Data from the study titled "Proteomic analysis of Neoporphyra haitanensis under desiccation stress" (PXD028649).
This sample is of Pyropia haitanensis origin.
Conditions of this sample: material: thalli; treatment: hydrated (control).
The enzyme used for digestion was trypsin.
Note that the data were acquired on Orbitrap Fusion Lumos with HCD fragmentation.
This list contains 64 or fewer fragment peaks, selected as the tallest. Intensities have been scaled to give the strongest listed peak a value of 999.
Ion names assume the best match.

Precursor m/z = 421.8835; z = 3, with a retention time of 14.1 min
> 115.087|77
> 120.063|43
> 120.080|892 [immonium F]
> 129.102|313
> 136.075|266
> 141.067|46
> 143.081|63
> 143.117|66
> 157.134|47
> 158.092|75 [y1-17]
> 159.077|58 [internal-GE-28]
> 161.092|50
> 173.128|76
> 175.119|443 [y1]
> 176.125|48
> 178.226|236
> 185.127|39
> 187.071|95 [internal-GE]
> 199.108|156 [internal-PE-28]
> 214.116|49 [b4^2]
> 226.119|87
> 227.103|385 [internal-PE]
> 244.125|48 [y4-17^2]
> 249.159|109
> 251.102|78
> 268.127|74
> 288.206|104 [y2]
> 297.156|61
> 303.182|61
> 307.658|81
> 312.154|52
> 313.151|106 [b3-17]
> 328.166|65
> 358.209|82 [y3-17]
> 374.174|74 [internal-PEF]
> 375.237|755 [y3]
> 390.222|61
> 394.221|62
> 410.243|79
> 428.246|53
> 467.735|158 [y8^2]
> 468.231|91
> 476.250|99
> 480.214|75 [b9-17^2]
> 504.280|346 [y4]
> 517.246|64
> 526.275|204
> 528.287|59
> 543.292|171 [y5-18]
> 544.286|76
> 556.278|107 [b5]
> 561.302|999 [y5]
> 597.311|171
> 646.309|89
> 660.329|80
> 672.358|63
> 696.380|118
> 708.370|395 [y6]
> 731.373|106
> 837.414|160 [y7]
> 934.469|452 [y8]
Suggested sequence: NSKPEFGESIR (secure, 99%)
Modifications: none
Bond coverage: 8 of 10
From protein: ATP synthase subunit alpha, chloroplastic (atpA, M9PQN6)
Position in protein: 467-477
Neutral mass: 1262.629 Da
Order taken from the database: N1-K3